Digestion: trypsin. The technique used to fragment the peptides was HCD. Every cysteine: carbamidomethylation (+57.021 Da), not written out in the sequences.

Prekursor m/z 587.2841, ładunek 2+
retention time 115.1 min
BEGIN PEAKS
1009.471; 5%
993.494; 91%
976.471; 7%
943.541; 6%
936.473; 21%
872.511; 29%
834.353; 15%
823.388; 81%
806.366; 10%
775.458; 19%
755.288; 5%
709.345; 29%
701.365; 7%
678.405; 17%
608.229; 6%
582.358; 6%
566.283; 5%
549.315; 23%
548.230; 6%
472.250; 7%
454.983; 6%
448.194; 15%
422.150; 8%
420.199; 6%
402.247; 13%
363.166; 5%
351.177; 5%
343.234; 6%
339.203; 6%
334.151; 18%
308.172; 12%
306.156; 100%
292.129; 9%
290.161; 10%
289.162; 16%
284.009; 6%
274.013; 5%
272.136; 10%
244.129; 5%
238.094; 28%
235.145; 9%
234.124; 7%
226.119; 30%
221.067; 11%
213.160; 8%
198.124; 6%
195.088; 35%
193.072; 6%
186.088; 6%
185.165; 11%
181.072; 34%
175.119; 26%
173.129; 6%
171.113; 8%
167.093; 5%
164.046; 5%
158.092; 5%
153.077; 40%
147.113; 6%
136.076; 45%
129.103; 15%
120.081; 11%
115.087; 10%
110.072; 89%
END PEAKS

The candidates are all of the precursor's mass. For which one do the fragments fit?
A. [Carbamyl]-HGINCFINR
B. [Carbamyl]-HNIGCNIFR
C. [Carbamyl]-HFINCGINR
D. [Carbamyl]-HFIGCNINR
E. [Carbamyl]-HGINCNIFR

A
The number of matched b and y ions is 11 for A, 5 for B, 5 for C, 5 for D and 9 for E.

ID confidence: 0.99
Peak annotations: y1 (175.119), y2 (289.162), y3 (402.247), y4 (549.315), y5 (709.345), y6 (823.388), y7 (936.473), y8 (993.494), b1 (181.072), b2 (238.094), b3 (351.177), y1-NH3 (158.092), y2-NH3 (272.136), y6-NH3 (806.366), y8-NH3 (976.471), b4-NH3 (448.194), b5-NH3 (608.229), b6-NH3 (755.288), a1 (153.077), int GI (171.113), int NCF (422.150), imm H (110.072), imm F (120.081)